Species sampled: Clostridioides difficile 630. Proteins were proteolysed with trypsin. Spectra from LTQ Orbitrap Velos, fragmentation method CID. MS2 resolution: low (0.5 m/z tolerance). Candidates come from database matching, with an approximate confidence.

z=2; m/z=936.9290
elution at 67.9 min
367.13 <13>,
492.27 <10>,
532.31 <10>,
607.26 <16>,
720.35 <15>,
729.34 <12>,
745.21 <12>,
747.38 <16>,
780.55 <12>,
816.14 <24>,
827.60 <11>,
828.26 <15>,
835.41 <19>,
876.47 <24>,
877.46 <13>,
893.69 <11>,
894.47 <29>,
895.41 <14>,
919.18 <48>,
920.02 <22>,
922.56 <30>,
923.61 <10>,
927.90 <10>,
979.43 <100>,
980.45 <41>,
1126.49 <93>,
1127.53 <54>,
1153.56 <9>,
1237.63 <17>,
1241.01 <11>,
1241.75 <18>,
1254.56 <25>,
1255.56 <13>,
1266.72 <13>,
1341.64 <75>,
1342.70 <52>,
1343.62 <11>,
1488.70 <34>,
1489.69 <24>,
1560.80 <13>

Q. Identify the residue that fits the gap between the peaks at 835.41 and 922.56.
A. Delta = 87.15; match: serine (S) (residue mass 87.03).

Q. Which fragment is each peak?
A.
492.27 y4
607.26 y5 +D
720.35 y6 +L
835.41 y7 +D
922.56 y8 +S
979.43 y9 +G
1126.49 y10 +F
1254.56 y11 +Q
1341.64 y12 +S
1488.70 y13 +F
780.55 y14^2 +A
816.14 y15^2 +A
532.31 b5
747.38 b7 +SQ
894.47 b8 +F
1153.56 b11 +GSD
1266.72 b12 +L
1237.63 y11-17
367.13 b4-18
729.34 b7-18
876.47 b8-18
927.90 p-18^2
895.41 b8 isotope
923.61 y8 isotope
980.45 y9 isotope
1127.53 y10 isotope
1255.56 y11 isotope
1342.70 y12 isotope
1489.69 y13 isotope

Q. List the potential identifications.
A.
1) ELAAFSQFGSDLDEDTK [99%]

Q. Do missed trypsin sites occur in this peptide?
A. Missed cleavages: none.

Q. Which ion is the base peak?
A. m/z 979.43 corresponds to y9, i.e. the last 9 residues (GSDLDEDTK), charge 1+.

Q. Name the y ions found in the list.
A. y4, y5, y6, y7, y8, y9, y10, y11, y12, y13, y14 and y15.